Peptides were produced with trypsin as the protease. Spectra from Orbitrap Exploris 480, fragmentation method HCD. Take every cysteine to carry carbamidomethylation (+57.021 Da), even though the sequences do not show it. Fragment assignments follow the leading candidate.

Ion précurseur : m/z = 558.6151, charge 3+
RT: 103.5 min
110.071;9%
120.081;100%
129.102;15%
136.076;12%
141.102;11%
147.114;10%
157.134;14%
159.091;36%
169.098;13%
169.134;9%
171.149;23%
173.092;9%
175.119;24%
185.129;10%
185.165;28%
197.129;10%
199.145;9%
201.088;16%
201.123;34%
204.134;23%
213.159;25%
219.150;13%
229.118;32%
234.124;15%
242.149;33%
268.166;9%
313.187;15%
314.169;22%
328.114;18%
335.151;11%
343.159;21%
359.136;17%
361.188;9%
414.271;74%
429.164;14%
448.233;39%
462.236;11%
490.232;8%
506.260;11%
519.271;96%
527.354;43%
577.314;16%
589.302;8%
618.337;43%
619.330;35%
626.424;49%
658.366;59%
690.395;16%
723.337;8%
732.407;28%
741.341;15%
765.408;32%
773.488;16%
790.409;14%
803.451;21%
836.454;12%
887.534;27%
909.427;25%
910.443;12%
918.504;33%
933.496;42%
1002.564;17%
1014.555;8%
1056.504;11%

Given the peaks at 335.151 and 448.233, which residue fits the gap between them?
The difference is 113.082, which corresponds to leucine or isoleucine (L/I), residue mass 113.084.

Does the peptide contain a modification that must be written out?
No, none.

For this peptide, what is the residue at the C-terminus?
That is arginine (R).

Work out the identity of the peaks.
y1+ = 175.119 | y2+ = 335.151 | y3+ = 448.233 | y4+ = 519.271 | y5+ = 618.337 | y6+ = 765.408 | y7+ = 836.454 | y8+ = 933.496 | b3+ = 242.149 | b4+ = 313.187 | b8+ = 741.341 | b10+ = 909.427 | b11+ = 1056.504 | b8-H2O+ = 723.337 | int(PDD) = 328.114 | int(PDDT) = 429.164 | imm(F) = 120.081

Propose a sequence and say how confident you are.
AGIAPDDTPAFVALCR
How sure: secure
Probable co-eluting peptide: LDNFVLPIGK (2+), giving y1+ = 147.114 | y2+ = 204.134 | b2+ = 229.118 | b3+ = 343.159 | y4+ = 414.271 | b4+ = 490.232 | y5+ = 527.354 | b5+ = 589.302 | y6+ = 626.424 | y7+ = 773.488 | y8+ = 887.534 | y9+ = 1002.564